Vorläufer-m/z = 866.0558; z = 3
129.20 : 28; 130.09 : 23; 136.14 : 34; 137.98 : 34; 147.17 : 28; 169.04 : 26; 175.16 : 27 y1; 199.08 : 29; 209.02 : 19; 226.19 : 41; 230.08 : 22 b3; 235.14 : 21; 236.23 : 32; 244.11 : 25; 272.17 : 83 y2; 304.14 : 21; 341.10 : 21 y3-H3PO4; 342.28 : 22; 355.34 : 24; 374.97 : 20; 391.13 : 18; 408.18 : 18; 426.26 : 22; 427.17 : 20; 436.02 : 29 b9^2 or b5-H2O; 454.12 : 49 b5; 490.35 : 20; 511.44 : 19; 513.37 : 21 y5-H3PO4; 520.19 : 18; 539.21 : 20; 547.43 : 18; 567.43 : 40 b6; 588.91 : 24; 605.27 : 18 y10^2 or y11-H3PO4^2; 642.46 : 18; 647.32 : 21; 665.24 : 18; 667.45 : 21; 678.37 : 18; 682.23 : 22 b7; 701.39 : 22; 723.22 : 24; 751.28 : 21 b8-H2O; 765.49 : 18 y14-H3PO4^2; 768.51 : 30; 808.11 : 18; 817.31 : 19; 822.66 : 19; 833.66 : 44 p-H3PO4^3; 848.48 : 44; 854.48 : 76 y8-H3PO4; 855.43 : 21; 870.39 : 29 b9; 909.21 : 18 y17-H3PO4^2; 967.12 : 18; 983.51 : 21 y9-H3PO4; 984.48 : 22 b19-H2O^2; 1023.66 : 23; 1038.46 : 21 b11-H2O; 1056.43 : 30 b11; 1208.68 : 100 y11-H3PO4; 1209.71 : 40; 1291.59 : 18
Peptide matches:
  DGGSHIDSTVSPHPQEPMLTAS[Phospho]PR	probable
  DGGSHIDSTVSPHPQEPMLT[Phospho]ASPR	outside chance
Too few site-determining ions to place the modification firmly.
Mods: phosphorylation on S22; Monoisotopic mass: 2595.1425 Da; Protein: Carboxyl-terminal PDZ ligand of neuronal nitric oxide synthase protein (Nos1ap, Q9D3A8); Precursor neutral mass: 2595.146 Da; Order not fixed by the main ion series: D1-G3, S4-H5, S8-T9, V10-S11, P12-S22

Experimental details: The origin of the sample is Mus musculus. The experiment used Orbitrap Fusion Lumos as its mass spectrometer. Fragments were measured at unit resolution, so match them within 0.5 m/z.